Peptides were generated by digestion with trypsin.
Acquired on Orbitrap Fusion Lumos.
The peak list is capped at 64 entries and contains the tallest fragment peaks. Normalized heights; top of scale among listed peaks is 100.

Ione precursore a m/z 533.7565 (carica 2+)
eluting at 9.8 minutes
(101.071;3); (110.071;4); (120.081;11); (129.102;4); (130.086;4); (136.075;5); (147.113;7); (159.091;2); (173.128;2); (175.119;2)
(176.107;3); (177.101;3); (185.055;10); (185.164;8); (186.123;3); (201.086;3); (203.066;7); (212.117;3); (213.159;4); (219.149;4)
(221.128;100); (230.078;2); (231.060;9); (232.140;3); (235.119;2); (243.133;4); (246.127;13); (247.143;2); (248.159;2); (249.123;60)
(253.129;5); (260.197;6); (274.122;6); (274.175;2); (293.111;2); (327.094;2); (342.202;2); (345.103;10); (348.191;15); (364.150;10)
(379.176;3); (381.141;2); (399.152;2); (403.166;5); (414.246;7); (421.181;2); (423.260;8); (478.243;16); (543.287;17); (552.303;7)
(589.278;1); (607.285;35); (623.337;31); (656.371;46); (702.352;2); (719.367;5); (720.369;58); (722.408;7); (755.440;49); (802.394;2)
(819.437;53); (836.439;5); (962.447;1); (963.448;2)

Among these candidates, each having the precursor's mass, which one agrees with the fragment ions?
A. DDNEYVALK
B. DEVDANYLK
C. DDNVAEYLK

Pick C, DDNVAEYLK. The counts of b and y ions that match are 6 for A, 3 for B and 8 for C.

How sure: 99%
Interpreted peaks:
mz,ion
129.102,y1-H2O
130.086,y1-NH3
136.075,Y immonium
147.113,y1
203.066,a2
231.060,b2
260.197,y2
327.094,b3-H2O
345.103,b3
364.150,internal AEY
423.260,y3
552.303,y4
623.337,y5
722.408,y6